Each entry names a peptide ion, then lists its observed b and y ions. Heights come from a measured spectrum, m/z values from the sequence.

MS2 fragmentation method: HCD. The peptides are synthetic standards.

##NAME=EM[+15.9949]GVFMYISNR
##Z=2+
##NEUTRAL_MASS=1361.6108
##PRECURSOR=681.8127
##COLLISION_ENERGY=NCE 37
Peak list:
(175.12;30) (y1);
(277.09;12) (b2);
(334.11;12) (b3);
(376.19;30) (y3);
(489.28;23) (y4);
(652.34;53) (y5);
(783.38;46) (y6);
(930.45;100) (y7);
(1029.52;7) (y8);
(1086.54;43) (y9)

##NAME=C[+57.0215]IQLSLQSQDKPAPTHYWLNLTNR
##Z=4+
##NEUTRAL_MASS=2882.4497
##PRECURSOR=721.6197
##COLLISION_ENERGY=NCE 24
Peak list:
(175.12;7) (y1);
(274.12;79) (b2);
(390.21;4) (y3);
(402.18;51) (b3);
(503.29;5) (y4);
(515.26;14) (b4);
(540.29;5) (y8^2);
(602.30;12) (b5);
(602.31;12) (b16^3);
(608.81;9) (y9^2);
(609.32;11) (y15^3);
(617.34;21) (y5);
(651.33;4) (b11^2);
(652.00;5) (y16^3);
(659.34;8) (y10^2);
(681.01;5) (y17^3);
(699.86;7) (b12^2);
(707.86;21) (y11^2);
(723.70;8) (y18^3);
(730.42;19) (y6);
(761.39;14) (y19^3);
(783.90;4) (b14^2);
(790.40;40) (y20^3);
(791.91;18) (y13^2);
(828.10;33) (y21^3);
(834.42;8) (b15^2);
(843.44;5) (b7);
(855.96;14) (y14^2);
(865.77;100) (b22^3);
(908.48;4) (y23^3);
(913.47;11) (y15^2);
(916.50;28) (y7);
(977.50;11) (y16^2);
(984.49;6) (b17^2);
(1021.02;7) (y17^2);
(1079.56;14) (y8)

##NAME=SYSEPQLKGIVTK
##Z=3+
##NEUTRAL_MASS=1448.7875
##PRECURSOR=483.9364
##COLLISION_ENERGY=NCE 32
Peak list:
(147.11;7) (y1);
(248.16;13) (y2);
(251.10;11) (b2);
(338.13;1) (b3);
(347.23;4) (y3);
(443.79;3) (y8^2);
(460.31;1) (y4);
(492.32;100) (y9^2);
(517.33;10) (y5);
(556.84;2) (y10^2);
(600.35;19) (y11^2);
(645.43;9) (y6);
(681.89;1) (y12^2);
(758.51;14) (y7);
(886.57;4) (y8);
(983.62;20) (y9)

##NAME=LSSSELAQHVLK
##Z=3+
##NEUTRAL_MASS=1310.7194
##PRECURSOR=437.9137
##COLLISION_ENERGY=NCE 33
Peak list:
(147.11;55) (y1);
(201.12;39) (b2);
(260.20;31) (y2);
(348.21;6) (y6^2);
(359.27;13) (y3);
(404.76;17) (y7^2);
(469.28;9) (y8^2);
(496.32;35) (y4);
(512.79;27) (y9^2);
(556.31;22) (y10^2);
(599.82;24) (y11^2);
(624.38;31) (y5);
(695.42;100) (y6);
(808.50;56) (y7);
(937.55;28) (y8);
(1024.58;22) (y9)

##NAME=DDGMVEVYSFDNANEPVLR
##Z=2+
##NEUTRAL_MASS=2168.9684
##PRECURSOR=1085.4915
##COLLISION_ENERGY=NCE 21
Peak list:
(175.12;35) (y1);
(419.12;28) (b4);
(484.32;64) (y4);
(518.19;37) (b5);
(647.23;54) (b6);
(727.41;23) (y6);
(746.30;81) (b7);
(912.49;24) (y8);
(996.40;27) (b9);
(1027.52;51) (y9);
(1174.59;35) (y10);
(1261.62;93) (y11);
(1424.68;100) (y12);
(1523.75;26) (y13);
(1652.79;46) (y14)

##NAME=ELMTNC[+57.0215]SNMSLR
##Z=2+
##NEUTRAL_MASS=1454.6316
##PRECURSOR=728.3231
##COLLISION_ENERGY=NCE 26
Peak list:
(175.12;24) (y1);
(243.13;86) (b2);
(375.24;49) (y3);
(506.28;22) (y4);
(541.74;21) (y9^2);
(607.26;30) (y10^2);
(620.32;24) (y5);
(707.35;62) (y6);
(867.38;63) (y7);
(981.42;79) (y8);
(1082.47;100) (y9);
(1213.51;60) (y10)

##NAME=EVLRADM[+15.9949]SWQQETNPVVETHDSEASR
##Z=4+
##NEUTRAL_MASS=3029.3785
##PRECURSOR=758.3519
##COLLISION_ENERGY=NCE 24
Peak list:
(175.12;10) (y1);
(229.12;7) (b2);
(333.19;6) (y3);
(401.18;6) (y7^2);
(498.30;9) (b4);
(516.22;6) (y9^2);
(552.76;22) (b9^2);
(565.76;6) (y10^2);
(615.29;7) (y11^2);
(616.79;25) (b10^2);
(642.96;8) (y17^3);
(663.82;100) (y12^2);
(680.82;19) (b11^2);
(684.37;15) (b6);
(704.99;7) (y18^3);
(720.84;35) (y13^2);
(745.34;33) (b12^2);
(771.36;70) (y14^2);
(801.35;13) (y7);
(831.40;20) (b7);
(835.88;77) (y15^2);
(899.91;69) (y16^2);
(918.43;57) (b8);
(934.76;8) (y24^3);
(963.94;53) (y17^2);
(1000.48;5) (b17^2);
(1031.44;22) (y9);
(1100.50;7) (y19^2);
(1104.51;45) (b9);
(1130.51;16) (y10);
(1232.57;23) (b10);
(1326.63;11) (y12)

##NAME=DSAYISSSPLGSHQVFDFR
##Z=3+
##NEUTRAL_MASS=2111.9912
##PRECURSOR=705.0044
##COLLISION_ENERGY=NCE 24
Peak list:
(175.12;1) (y1);
(203.07;4) (b2);
(274.10;23) (b3);
(322.19;20) (y2);
(437.17;25) (b4);
(437.21;1) (y3);
(474.74;1) (y7^2);
(546.76;2) (y9^2);
(550.25;8) (b5);
(584.28;2) (y4);
(603.31;1) (y10^2);
(637.28;2) (b6);
(651.83;18) (y11^2);
(683.35;1) (y5);
(695.35;12) (y12^2);
(724.31;1) (b7);
(738.87;18) (y13^2);
(765.37;1) (b15^2);
(782.38;100) (y14^2);
(811.35;1) (b8);
(811.41;2) (y6);
(838.92;59) (y15^2);
(920.45;20) (y16^2);
(948.47;2) (y7);
(955.97;3) (y17^2);
(1035.50;1) (y8);
(1092.52;3) (y9);
(1205.61;1) (y10);
(1302.66;2) (y11);
(1389.69;1) (y12)

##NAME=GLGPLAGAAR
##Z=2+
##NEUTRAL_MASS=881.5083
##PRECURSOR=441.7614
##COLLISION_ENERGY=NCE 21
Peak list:
(171.11;13) (b2);
(175.12;1) (y1);
(228.13;8) (b3);
(246.16;2) (y2);
(279.67;1) (y6^2);
(317.19;2) (y3);
(325.19;1) (b4);
(328.20;52) (y7^2);
(356.71;100) (y8^2);
(374.21;46) (y4);
(413.25;2) (y9^2);
(438.27;6) (b5);
(445.25;31) (y5);
(509.31;13) (b6);
(558.34;10) (y6);
(566.33;1) (b7);
(637.37;1) (b8);
(655.39;14) (y7);
(708.40;1) (b9);
(712.41;42) (y8)

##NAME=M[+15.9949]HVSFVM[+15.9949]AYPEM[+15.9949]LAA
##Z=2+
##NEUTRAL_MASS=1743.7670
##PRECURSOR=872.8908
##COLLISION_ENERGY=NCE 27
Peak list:
(161.09;2) (y2);
(274.18;4) (y3);
(285.10;5) (b2);
(384.17;9) (b3);
(421.21;5) (y4);
(432.69;3) (b7^2);
(468.21;6) (b8^2);
(471.20;3) (b4);
(549.74;8) (b9^2);
(550.25;3) (y5);
(598.27;4) (b10^2);
(618.27;4) (b5);
(647.31;47) (y6);
(662.79;10) (b11^2);
(717.34;12) (b6);
(736.31;21) (b12^2);
(792.85;7) (b13^2);
(810.37;7) (y7);
(828.37;2) (b14^2);
(864.37;10) (b7);
(881.41;1) (y8);
(935.41;23) (b8);
(1028.44;2) (y9);
(1098.47;100) (b9);
(1324.57;6) (b11);
(1471.61;5) (b12)

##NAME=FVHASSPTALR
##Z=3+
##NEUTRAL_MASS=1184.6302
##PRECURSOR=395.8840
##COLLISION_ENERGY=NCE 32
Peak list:
(175.12;61) (y1);
(247.14;4) (b2);
(279.17;33) (y5^2);
(288.20;28) (y2);
(359.24;79) (y3);
(384.20;29) (b3);
(455.24;14) (b4);
(460.29;100) (y4);
(542.27;8) (b5);
(557.34;35) (y5);
(629.30;17) (b6);
(644.37;3) (y6);
(731.40;4) (y7)